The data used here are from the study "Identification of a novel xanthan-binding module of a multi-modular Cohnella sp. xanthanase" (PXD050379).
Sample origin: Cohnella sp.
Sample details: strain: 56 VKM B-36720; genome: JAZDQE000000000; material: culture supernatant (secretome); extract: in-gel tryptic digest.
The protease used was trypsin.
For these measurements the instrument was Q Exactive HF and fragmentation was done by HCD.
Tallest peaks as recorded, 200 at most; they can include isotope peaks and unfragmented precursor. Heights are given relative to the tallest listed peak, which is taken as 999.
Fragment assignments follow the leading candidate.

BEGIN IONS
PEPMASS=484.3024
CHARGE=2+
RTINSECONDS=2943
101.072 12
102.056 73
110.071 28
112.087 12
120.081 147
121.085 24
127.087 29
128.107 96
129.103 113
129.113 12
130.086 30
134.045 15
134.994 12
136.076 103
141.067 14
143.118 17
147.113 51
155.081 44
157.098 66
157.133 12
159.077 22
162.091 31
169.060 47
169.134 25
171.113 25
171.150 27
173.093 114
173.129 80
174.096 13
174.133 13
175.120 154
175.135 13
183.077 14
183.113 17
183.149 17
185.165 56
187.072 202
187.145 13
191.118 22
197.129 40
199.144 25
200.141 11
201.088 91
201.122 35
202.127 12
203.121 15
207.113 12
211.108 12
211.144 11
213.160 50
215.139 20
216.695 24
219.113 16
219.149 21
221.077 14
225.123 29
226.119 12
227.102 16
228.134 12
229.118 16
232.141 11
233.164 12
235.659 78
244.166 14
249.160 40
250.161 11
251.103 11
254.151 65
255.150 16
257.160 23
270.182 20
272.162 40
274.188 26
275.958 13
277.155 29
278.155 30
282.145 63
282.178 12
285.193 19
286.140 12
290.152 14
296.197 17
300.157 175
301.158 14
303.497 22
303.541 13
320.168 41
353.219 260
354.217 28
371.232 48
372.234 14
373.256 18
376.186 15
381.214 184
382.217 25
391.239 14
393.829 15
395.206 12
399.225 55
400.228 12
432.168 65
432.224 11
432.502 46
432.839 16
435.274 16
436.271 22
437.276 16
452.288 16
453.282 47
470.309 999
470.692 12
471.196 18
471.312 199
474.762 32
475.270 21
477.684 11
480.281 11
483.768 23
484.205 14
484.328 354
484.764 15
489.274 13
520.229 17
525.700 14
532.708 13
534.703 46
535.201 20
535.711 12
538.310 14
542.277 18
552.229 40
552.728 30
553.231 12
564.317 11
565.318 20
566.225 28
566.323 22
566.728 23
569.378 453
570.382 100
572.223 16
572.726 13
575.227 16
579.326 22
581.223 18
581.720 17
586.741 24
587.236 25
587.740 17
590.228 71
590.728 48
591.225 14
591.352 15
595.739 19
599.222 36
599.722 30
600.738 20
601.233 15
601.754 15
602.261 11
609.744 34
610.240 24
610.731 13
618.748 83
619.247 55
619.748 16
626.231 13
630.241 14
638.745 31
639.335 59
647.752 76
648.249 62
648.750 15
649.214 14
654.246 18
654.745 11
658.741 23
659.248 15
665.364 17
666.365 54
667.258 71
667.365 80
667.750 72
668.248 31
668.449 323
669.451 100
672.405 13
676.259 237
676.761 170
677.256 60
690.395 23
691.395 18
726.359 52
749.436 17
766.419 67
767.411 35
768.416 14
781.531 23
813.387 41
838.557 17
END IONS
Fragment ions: y(1) +R (175.12), y(2) +V (274.19), y(3) +V (373.26), y(4) +P (470.31), y(4)²⁺ (235.66), y(5) +V (569.38), y(5)²⁺ (285.19), y(6) +V (668.45), y(7) +L (781.53), y(8) +G (838.56), b(2) +EG (187.07), b(3) +L (300.16), b(4) +V (399.23), y(2)-NH3 (257.16), y(4)-NH3 (453.28), b(2)-H2O (169.06), b(3)-H2O (282.15), b(4)-H2O (381.21), b(5)-H2O (480.28), a(1) (102.06), a(2) (159.08), a(3) (272.16), a(4) (371.23), internal GL-CO (143.12), internal VP-CO (169.13), internal GL (171.11), internal VV-CO (171.15), internal LV-CO (185.17), internal VP (197.13), internal VV (199.14), internal LV (213.16), internal GLV (270.18), internal VVP (296.20), R-NH3 immonium (112.09), R immonium (129.11), b(3)+i (301.16), a(4)+i (372.23), b(4)-H2O+i (382.22), b(4)+i (400.23), y(4)+i (471.31), y(5)+i (570.38), y(6)+i (669.45)
Top candidate: EGLVVPVVR (prob. 99%)
Mods: none; Chemical formula: C44H78N12O12; Monoisotopic mass: 966.5862 Da; Share of listed intensity explained: 42%; Observed mass: 966.590 Da